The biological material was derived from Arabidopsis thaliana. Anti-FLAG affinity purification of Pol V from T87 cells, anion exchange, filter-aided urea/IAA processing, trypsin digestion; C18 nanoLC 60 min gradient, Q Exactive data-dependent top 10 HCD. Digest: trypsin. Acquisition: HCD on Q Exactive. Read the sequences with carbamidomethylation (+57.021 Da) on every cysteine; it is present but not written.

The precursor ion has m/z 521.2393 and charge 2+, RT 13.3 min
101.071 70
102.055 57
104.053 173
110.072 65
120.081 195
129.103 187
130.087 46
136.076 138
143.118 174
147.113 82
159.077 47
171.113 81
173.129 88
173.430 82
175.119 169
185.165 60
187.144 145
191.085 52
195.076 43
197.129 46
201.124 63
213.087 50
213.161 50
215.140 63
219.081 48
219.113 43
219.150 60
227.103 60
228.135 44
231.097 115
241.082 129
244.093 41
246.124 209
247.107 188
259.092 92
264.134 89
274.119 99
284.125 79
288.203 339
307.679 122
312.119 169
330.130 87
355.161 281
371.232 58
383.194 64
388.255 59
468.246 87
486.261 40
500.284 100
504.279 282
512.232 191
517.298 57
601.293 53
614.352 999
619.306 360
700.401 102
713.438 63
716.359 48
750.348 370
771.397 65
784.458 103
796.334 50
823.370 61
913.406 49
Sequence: QYMDSEIR - 0.99
Modifications: none | Chemical formula: C43H68N12O16S | Monoisotopic mass: 1040.4597 Da | Precursor mass error: +4.2 ppm | Explained intensity: 31% | Cleavages seen: 6 of 7
Peak identities:
175.119	y1
288.203	y2
504.279	y4
619.306	y5
750.348	y6
913.406	y7
601.293	y5-H2O
274.119	b2-H2O
101.071	a1
264.134	a2
512.232	p-H2O^2
102.055	immonium E
104.053	immonium M
136.076	immonium Y